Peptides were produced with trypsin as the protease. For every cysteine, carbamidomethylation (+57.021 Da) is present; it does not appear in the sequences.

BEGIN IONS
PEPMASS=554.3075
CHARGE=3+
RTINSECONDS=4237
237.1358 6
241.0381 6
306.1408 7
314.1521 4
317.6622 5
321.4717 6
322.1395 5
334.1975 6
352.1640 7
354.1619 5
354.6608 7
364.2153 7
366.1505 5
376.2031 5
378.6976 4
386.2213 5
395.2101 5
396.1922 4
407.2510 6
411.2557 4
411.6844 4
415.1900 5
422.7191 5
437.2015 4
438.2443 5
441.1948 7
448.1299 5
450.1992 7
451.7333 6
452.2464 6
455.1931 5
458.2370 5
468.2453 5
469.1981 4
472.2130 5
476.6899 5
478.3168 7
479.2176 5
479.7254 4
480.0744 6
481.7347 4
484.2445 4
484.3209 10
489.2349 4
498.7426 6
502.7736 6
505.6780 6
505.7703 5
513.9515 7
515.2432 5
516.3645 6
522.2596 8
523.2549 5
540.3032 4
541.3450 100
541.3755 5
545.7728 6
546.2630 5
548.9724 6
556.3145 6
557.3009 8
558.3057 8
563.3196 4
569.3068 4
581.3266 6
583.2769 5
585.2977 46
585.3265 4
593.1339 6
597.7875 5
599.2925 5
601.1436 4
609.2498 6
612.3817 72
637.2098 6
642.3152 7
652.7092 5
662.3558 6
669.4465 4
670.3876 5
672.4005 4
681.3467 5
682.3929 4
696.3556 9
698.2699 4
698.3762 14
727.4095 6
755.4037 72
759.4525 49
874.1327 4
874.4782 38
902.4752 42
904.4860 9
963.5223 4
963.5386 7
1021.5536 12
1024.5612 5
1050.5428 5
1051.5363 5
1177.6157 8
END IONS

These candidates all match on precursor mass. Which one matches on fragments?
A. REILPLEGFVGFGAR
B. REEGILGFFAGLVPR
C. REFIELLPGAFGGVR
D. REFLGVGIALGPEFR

Answer: B, REEGILGFFAGLVPR.

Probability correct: 99%
Fragment matches:
484.3209,y4
541.3450,y5
612.3817,y6
759.4525,y7
963.5386,y9
415.1900,b3
472.2130,b4
585.2977,b5
698.3762,b6
755.4037,b7
902.4752,b8
451.7333,b8++
1177.6157,b11
455.1931,b4-NH3
681.3467,b6-NH3
557.3009,a5
670.3876,a6
727.4095,a7
874.4782,a8
352.1640,internal GFF